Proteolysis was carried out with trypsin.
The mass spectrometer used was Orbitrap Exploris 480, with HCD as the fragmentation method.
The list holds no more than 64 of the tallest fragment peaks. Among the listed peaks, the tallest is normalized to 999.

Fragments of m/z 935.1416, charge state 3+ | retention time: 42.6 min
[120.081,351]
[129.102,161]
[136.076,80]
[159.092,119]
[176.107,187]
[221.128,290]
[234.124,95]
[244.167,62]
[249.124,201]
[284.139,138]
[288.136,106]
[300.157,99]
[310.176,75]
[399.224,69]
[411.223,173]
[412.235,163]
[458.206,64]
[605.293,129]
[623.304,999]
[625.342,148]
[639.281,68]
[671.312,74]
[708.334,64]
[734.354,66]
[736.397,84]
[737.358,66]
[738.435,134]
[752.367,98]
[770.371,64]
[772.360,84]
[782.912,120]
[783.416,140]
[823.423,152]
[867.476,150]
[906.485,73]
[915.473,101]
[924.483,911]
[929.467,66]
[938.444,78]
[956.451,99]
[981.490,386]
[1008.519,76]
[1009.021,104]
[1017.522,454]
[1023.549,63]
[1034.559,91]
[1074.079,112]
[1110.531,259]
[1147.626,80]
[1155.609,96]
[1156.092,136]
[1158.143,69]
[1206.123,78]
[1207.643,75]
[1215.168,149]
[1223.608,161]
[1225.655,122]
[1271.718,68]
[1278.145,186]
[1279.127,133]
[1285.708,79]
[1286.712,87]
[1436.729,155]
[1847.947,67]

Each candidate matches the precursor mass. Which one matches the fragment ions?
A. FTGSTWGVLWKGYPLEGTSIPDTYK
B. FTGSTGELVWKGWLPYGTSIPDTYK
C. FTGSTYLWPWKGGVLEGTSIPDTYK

Candidate C.

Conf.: very strong
Peak annotations: 623.304 [y5]; 924.483 [y8]; 1017.522 [y18 2+]; 981.490 [y9]; 120.081 [F immonium]; 221.128 [a2]; 1110.531 [y10]; 249.124 [b2]; 1278.145 [y23 2+]; 411.223 [y3]; 412.235 [int. PWK]; 129.102 [y1-H2O]; 1223.608 [y11]; 1436.729 [y14]; 823.423 [y7]; 783.416 [y15 2+ 13C]; 284.139 [int. WP]; 605.293 [y5-H2O]; 782.912 [y15 2+]; 159.092 [W immonium]; 1074.079 [y19 2+]; 288.136 [b3-H2O]; 1009.021 [y18-NH3 2+]; 915.473 [y17-H2O 2+]; 300.157 [int. LEG]; 956.451 [b8]; 752.367 [b7-H2O]; 1155.609 [y20 2+]; 736.397 [y6]; 136.076 [Y immonium]; 1206.123 [y21 2+]; 938.444 [b8-H2O]; 1008.519 [y18-H2O 2+]; 310.176 [y2]; 399.224 [int. GVLE]; 639.281 [b6-H2O]; 1847.947 [y17]; 929.467 [parent-NH3 3+]; 770.371 [b7]